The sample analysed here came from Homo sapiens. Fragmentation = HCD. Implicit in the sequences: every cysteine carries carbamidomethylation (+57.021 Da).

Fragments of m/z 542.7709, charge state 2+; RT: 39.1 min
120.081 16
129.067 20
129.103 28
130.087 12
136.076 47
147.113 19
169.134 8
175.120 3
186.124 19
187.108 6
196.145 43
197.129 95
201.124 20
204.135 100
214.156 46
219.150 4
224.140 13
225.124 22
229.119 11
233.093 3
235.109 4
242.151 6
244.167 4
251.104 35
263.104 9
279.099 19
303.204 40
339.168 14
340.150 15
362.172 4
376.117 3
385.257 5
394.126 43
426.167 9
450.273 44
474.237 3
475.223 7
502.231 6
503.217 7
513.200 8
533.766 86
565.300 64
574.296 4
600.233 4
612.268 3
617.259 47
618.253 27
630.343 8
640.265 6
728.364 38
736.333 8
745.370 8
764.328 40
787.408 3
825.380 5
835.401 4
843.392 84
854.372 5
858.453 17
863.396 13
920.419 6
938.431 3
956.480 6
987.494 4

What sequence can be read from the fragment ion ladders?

Charge 2+ and m/z 542.7709 put the neutral mass of the precursor at 1083.527 Da.

The y series is read from the C-terminus and starts from water plus a proton (19.018):
y1 147.113: +128.095 = K
y2 204.135: +57.022 = G
y3 303.204: +99.069 = V
y4 450.273: +147.069 = F
y5 565.300: +115.027 = D
y6 728.364: +163.064 = Y
y7 843.392: +115.028 = D
y8 956.480: +113.088 = L/I
The gap from the last y ion to the whole peptide (MH+) is 128.05, which corresponds to Q

We read the b series from the N-terminus, starting from a proton (1.007):
b2 242.151: +241.144 = possibly L/I + Q (order not shown)
b(n) 938.431: +696.280 = an unassigned stretch
Gap from the last b ion to MH+ - H2O: 128.09 = K

The matching peptide is QIDYDFVGK; 1083.524 Da is its calculated mass. The ladders do not distinguish L from I.

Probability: 99%
Annotated peaks: 204.135: y2, 533.766: parent-H2O++, 843.392: y7, 565.300: y5, 136.076: imm. Y, 617.259: b5-H2O, 214.156: a2, 450.273: y4, 394.126: int DYD, 303.204: y3, 764.328: b6-H2O, 728.364: y6, 251.104: int DY-CO, 129.103: y1-H2O, 225.124: b2-NH3, 201.124: int ID-CO, 186.124: y2-H2O, 147.113: y1, 279.099: int DY, 120.081: imm. F, 340.150: b3-NH3, 339.168: b3-H2O, 224.140: b2-H2O, 863.396: b7-H2O, 130.087: y1-NH3, 229.119: int ID, 426.167: int YDF, 263.104: int DF, 503.217: b4-NH3, 920.419: b8-H2O, 502.231: b4-H2O, 187.108: y2-NH3, 956.480: y8, 242.151: b2, 825.380: y7-H2O, 235.109: int DF-CO, 362.172: int DFV, 938.431: b8